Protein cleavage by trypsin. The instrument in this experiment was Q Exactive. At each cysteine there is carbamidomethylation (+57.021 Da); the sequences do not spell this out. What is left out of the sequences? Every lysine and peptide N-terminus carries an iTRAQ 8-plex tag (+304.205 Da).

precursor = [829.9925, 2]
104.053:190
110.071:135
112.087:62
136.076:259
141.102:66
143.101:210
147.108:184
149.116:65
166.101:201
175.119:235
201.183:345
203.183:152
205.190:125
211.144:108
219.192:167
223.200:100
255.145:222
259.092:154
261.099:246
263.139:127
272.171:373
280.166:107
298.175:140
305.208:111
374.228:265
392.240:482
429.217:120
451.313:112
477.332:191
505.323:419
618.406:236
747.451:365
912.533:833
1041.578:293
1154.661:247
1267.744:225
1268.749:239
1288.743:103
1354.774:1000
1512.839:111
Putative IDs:
1. SLIEPISMIVPR - secure
Elemental formula: C68[13C]7H131N18[15N]O20S; Precursor error: -2.4 ppm; Bond coverage: 7 of 11; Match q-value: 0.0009; Measured neutral mass: 1657.970 Da; Stretches of unproven order: P5-I9
What each peak is:
| m/z | ion |
|---|---|
| 175.119 | y1 |
| 272.171 | y2 |
| 912.533 | y8 |
| 1041.578 | y9 |
| 1154.661 | y10 |
| 1267.744 | y11 |
| 392.240 | b1 |
| 505.323 | b2 |
| 618.406 | b3 |
| 747.451 | b4 |
| 1288.743 | b9 |
| 255.145 | y2-NH3 |
| 477.332 | a2 |
| 211.144 | PI internal |
| 280.166 | PIS-H2O internal |
| 298.175 | PIS internal |
| 429.217 | PISM internal |
| 104.053 | M immonium |
| 112.087 | R-NH3 immonium |
| 1268.749 | y11 isotope |